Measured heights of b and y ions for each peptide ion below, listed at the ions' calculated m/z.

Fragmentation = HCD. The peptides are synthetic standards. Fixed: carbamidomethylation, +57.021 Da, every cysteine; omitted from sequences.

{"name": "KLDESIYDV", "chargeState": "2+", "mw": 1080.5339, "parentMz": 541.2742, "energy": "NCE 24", "mz": [964.4622, 686.3719, 233.1132, 849.4352, 118.0863, 396.1765, 573.2878, 482.7347, 486.2558, 357.2133, 425.2213, 242.1863, 509.2606, 596.2926], "h": [100, 84, 78, 77, 36, 20, 10, 7, 7, 4, 3, 2, 1, 1], "ann": ["b8", "b6", "y2", "b7", "y1", "y3", "b5", "b8++", "b4", "b3", "b7++", "b2", "y4", "y5"]}

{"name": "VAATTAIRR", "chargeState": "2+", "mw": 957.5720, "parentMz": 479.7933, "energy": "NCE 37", "mz": [171.1128, 175.1190, 430.2591, 394.7405, 788.4737, 359.2219, 242.1499, 616.3889, 717.4366, 859.5108, 784.4676, 515.3412, 308.6981, 444.3041, 331.2201, 343.1976, 258.1743], "h": [100, 87, 69, 45, 27, 24, 23, 22, 20, 16, 15, 13, 9, 6, 5, 4, 3], "ann": ["b2", "y1", "y8++", "y7++", "y7", "y6++", "b3", "y5", "y6", "y8", "b8", "y4", "y5++", "y3", "y2", "b4", "y4++"]}

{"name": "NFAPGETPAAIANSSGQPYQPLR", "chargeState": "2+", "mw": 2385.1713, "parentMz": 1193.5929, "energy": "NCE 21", "mz": [1027.5187, 1063.0372, 773.4304, 1669.8656, 717.3203, 385.2558, 1317.6545, 333.1557, 262.1186, 1613.7554, 1069.5312, 1430.7386, 956.4472, 616.2725, 1770.9133, 1246.6174, 513.3143, 1140.5684, 958.5105, 1132.5746, 1045.5425, 175.1190, 1501.7758, 901.4890, 885.4101, 885.9603], "h": [100, 23, 22, 18, 16, 16, 14, 13, 11, 8, 8, 6, 5, 5, 5, 5, 4, 4, 4, 4, 3, 3, 2, 2, 2, 2], "ann": ["y20++", "y21++", "y6", "y16", "b7", "y3", "y12", "b3", "b2", "b17", "b11", "y13", "b10", "b6", "y17", "y11", "y4", "b12", "y8", "y10", "y9", "y1", "y14", "y7", "b9", "y17++"]}

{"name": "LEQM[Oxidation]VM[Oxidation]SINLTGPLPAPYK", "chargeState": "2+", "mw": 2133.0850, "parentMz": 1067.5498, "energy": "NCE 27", "mz": [1170.6517, 575.3188, 407.2289, 842.4771, 1370.7678, 1517.8032, 943.5247, 518.2279, 1056.6088, 617.2963, 1283.7358, 371.1925, 1616.8716, 785.4556, 764.3317, 1191.5748, 964.4478, 243.1339, 1078.4907, 1292.6224, 478.2660, 147.1128, 882.4572, 851.3638, 1727.8706, 1559.7808, 310.1761, 1763.9070, 688.4028], "h": [100, 96, 88, 61, 60, 55, 52, 40, 28, 28, 28, 25, 20, 18, 18, 16, 13, 9, 9, 8, 7, 7, 7, 5, 5, 5, 4, 4, 3], "ann": ["y11", "y5", "y3", "y8", "y13", "y14", "y9", "b4", "y10", "b5", "y12", "b3", "y15", "y7", "b6", "b10", "b8", "b2", "b9", "b11", "y4", "y1", "y16++", "b7", "b16", "b14", "y2", "y16", "y6"]}

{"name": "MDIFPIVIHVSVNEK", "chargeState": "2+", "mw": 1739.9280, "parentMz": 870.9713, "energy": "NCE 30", "mz": [1234.7155, 360.1588, 617.8613, 247.0747, 691.3956, 812.4261, 925.5101, 1024.5786, 576.2988, 1381.7838, 675.3672, 1137.6626, 507.2272, 604.2800, 390.1983, 147.1128, 512.7929, 717.3640, 1252.6758, 489.2667, 816.4324, 747.9376, 1066.5754, 569.3350, 276.1554, 1165.6438, 1465.7872, 929.5165], "h": [100, 74, 67, 37, 35, 30, 28, 20, 16, 12, 12, 11, 7, 5, 5, 5, 5, 4, 3, 3, 3, 3, 2, 2, 1, 1, 1, 1], "ann": ["y11", "b3", "y11++", "b2", "y12++", "y7", "y8", "y9", "y5", "y12", "y6", "y10", "b4", "b5", "y3", "y1", "y9++", "b6", "b11", "y4", "b7", "y13++", "b9", "y10++", "y2", "b10", "b13", "b8"]}

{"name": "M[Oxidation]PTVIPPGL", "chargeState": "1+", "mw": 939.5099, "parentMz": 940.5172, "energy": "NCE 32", "mz": [383.2289, 445.2115, 558.2956, 286.1761, 245.0954, 346.1431, 496.3130, 655.3484], "h": [100, 25, 21, 13, 11, 3, 2, 1], "ann": ["y4", "b4", "b5", "y3", "b2", "b3", "y5", "b6"]}

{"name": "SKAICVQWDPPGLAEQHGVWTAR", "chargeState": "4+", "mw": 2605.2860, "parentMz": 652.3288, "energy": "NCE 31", "mz": [759.8942, 711.3679, 506.9319, 689.3729, 662.8415, 787.4131, 1088.5193, 474.5810, 659.3545, 560.2861, 400.2554, 826.4318, 634.3307, 533.2831, 954.4904, 216.1343, 632.3515, 175.1190, 577.7887, 1083.5330, 413.7196, 1154.5702, 817.4077, 1421.7284, 287.1714, 347.2037, 280.6467, 959.4674, 973.4924, 487.2498, 974.4766, 246.1561, 542.2701, 1324.6757, 477.7488, 330.1809, 544.7633, 545.2742], "h": [100, 55, 49, 14, 14, 13, 12, 10, 9, 9, 9, 9, 8, 8, 6, 5, 5, 5, 4, 4, 4, 3, 3, 3, 3, 2, 2, 2, 2, 2, 1, 1, 1, 1, 1, 1, 1, 1], "ann": ["y14++", "y13++", "y14+++", "y6", "y12++", "b7", "b9", "y13+++", "b6", "b5", "b4", "y7", "y11++", "y4", "y8", "b2", "y5", "y1", "y10++", "y9", "y7++", "y10", "y15++", "y13", "b3", "y3", "b5++", "b17++", "b8", "b8++", "y17++", "y2", "y9++", "y12", "y8++", "b6++", "b9++", "y15+++"]}

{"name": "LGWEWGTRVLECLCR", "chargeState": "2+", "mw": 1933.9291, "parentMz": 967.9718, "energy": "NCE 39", "mz": [175.1190, 725.3581, 608.2643, 1327.6793, 850.3910, 949.4594, 486.2347, 357.1921, 986.4843, 335.1496, 448.2337], "h": [100, 65, 50, 21, 20, 17, 16, 16, 13, 12, 10], "ann": ["y1", "y11++", "y4", "b11", "y6", "y7", "b4", "b3", "b8", "y2", "y3"]}

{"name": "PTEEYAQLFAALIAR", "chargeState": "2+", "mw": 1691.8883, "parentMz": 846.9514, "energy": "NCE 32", "mz": [1073.6466, 1002.6095, 761.4669, 874.5509, 1236.7100, 457.1929, 614.3984, 1494.7952, 1365.7526, 199.1077, 328.1503, 620.2562, 543.3613, 175.1190, 472.3242, 691.2933, 1595.8428, 359.2401, 246.1561, 819.3519, 932.4360], "h": [100, 82, 75, 65, 63, 60, 37, 35, 34, 30, 27, 26, 17, 16, 15, 14, 14, 13, 12, 11, 8], "ann": ["y10", "y9", "y7", "y8", "y11", "b4", "y6", "y13", "y12", "b2", "b3", "b5", "y5", "y1", "y4", "b6", "y14", "y3", "y2", "b7", "b8"]}